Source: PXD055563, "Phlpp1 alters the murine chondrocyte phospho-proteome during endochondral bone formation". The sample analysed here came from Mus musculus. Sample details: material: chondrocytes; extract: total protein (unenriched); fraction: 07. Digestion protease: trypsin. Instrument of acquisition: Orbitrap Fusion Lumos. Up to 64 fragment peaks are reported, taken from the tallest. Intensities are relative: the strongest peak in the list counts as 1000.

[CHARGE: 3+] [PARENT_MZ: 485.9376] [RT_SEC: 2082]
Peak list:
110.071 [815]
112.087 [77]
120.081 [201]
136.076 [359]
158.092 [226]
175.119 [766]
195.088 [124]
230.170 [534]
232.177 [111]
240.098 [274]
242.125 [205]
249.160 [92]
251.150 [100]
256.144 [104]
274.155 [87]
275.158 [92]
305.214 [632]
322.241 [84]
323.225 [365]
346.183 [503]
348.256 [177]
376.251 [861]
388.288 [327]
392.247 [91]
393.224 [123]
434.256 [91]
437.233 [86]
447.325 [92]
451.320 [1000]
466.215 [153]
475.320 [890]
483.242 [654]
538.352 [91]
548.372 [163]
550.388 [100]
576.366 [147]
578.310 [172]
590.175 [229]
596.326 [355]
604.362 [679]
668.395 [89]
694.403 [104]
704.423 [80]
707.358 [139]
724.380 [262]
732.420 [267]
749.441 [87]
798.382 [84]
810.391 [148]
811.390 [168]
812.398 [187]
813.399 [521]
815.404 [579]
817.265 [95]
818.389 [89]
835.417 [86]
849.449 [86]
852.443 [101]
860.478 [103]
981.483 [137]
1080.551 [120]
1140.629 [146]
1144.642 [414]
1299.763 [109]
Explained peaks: [(110.071, "imm H"), (112.087, "imm R-NH3"), (158.092, "y1-NH3"), (175.119, "y1"), (195.088, "internal HG"), (242.125, "y4++"), (251.150, "internal LH"), (305.214, "whole tag"), (346.183, "y3"), (348.256, "a1"), (376.251, "b1"), (447.325, "a2"), (466.215, "y4-NH3"), (475.320, "b2"), (483.242, "y4"), (576.366, "a3"), (596.326, "y5"), (604.362, "b3"), (704.423, "a4"), (707.358, "y6-NH3"), (724.380, "y6"), (732.420, "b4"), (835.417, "y7-NH3"), (852.443, "y7"), (860.478, "b5"), (981.483, "y8"), (1080.551, "y9")]
Likeliest peptide: (+304.21)-AVEQQLHGNR - 0.99
Mods: a TMTpro tag on the N-terminus
Chemical formula: C55[13C]7H103N19[15N]2O19
Monoisotopic mass: 1454.7915 Da
Intensity explained: 53%
Backbone bonds with an ion: 8 of 9
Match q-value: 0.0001
From protein: Protein mono-ADP-ribosyltransferase PARP4 (Parp4, E9PYK3)
Observed mass: 1454.791 Da
Order not fixed by the main ion series: G8-N9